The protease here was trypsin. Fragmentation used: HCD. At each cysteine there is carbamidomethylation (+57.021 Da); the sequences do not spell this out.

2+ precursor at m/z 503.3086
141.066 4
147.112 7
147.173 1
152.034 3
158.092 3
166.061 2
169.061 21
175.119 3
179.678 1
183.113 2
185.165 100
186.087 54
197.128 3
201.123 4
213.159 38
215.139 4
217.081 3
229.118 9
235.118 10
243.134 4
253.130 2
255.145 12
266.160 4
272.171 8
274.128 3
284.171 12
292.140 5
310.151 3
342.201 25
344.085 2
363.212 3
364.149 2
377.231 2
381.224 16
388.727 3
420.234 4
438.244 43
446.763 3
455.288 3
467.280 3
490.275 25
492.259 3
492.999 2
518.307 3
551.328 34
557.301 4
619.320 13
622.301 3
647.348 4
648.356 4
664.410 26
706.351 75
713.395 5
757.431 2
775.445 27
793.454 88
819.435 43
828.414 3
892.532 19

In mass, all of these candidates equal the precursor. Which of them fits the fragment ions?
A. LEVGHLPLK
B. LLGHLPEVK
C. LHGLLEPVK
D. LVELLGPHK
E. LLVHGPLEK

Answer: D
Totals of matched b and y ions: 6 for A, 3 for B, 3 for C, 11 for D and 3 for E.

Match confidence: very high, 99%
Peak identities: {"a2": 185.17, "y7": 793.45, "y4": 438.24, "b2": 213.16, "y5": 551.33, "y7-H2O": 775.45, "y6": 664.41, "b3": 342.20, "y3": 381.22, "y2": 284.17, "int PH": 235.12, "int VE": 229.12, "y1": 147.11, "int GPH": 292.14, "y2-H2O": 266.16, "y4-H2O": 420.23, "int EL": 243.13, "int EL-CO": 215.14, "int VE-CO": 201.12, "y3-H2O": 363.21, "b4": 455.29, "y8(2+)": 446.76}
Looks chimeric with: GQISEFAPR, 2+, precursor 502.76. Ions: y1 175.12, b2 186.09, y2 272.17, y4 490.28, y5 619.32, y6 706.35, y7 819.44